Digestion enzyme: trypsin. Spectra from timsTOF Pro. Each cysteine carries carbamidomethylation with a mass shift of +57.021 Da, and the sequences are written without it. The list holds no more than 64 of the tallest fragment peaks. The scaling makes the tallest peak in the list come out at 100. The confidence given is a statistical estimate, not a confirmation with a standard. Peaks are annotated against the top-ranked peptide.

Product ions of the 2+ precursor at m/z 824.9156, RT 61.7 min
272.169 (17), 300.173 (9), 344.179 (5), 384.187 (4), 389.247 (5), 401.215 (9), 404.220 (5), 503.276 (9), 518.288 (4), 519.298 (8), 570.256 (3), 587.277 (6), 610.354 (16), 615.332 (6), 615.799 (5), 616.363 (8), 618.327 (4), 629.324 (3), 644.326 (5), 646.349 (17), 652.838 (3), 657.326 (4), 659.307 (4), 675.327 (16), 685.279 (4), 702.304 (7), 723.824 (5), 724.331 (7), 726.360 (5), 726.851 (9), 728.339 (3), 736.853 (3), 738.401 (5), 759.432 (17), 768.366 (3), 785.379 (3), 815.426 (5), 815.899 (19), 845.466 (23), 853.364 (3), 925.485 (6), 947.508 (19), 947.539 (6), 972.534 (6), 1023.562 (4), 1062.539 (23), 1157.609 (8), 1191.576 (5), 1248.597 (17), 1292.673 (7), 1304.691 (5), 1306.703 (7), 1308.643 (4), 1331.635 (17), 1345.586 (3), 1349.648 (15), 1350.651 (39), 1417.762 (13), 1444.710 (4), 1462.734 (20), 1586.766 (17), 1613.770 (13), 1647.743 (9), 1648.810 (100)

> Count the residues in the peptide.
A total of 14 residues.

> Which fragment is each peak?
{"389.247": "y3 +TIR", "518.288": "y4 +E", "646.349": "y5 +Q", "759.432": "y6 +I", "947.508": "y8 +TS", "1062.539": "y9 +D", "1191.576": "y10 +E", "1248.597": "y11 +G", "1349.648": "y12 +T", "675.327": "y12++", "1462.734": "y13 +L", "300.173": "b2 +WL", "401.215": "b3 +T", "587.277": "b5 +GE", "702.304": "b6 +D", "629.324": "y5-NH3", "615.799": "y11-H2O++", "1331.635": "y12-H2O", "1444.710": "y13-H2O", "272.169": "a2", "815.899": "p-H2O++", "1648.810": "p", "344.179": "int. ETI"}

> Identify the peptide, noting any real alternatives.
WLTGEDTSIQETIR
Conf.: 99%